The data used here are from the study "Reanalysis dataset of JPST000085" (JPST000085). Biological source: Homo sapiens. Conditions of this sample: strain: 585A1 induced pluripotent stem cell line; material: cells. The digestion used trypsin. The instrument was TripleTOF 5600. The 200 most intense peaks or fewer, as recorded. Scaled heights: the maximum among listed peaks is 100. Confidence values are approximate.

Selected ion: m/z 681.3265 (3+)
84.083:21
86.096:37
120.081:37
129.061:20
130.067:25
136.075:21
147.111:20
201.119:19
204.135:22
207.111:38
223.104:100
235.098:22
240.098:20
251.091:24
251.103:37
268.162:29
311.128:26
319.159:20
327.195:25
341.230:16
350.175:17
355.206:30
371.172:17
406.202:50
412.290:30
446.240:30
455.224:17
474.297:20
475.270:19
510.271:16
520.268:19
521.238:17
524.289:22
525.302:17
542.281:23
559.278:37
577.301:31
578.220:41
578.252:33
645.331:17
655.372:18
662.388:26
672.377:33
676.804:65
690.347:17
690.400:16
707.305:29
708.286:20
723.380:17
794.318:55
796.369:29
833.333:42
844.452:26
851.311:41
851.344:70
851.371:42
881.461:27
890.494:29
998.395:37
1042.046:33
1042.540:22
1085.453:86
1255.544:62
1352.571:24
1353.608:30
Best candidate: SYVGIGLPGLSFGSEGDSDGK [high, 99%]
Mods: none
Theoretical neutral mass: 2040.9640 Da
Bonds covered: 16 of 20
From protein: E3 ubiquitin-protein ligase TRIM71 (TRIM71, Q2Q1W2)
Observed mass: 2040.958 Da
Order not fixed by the main ion series: S1-Y2, G4-I5, S14-E15, G16-D17
Explained peaks: 147.111: y1, 204.135: y2, 319.159: y3, 406.202: y4, 578.252: y6, 794.318: y8, 851.344: y9, 998.395: y10, 1085.453: y11, 1255.544: y13, 1352.571: y14, 676.804: y14(2+), 251.103: b2, 350.175: b3, 520.268: b5, 577.301: b6, 844.452: b9, 833.333: y9-H2O, 559.278: b6-H2O, 672.377: b7-H2O, 223.104: a2, 86.096: imm(L/I), 120.081: imm(F), 136.075: imm(Y)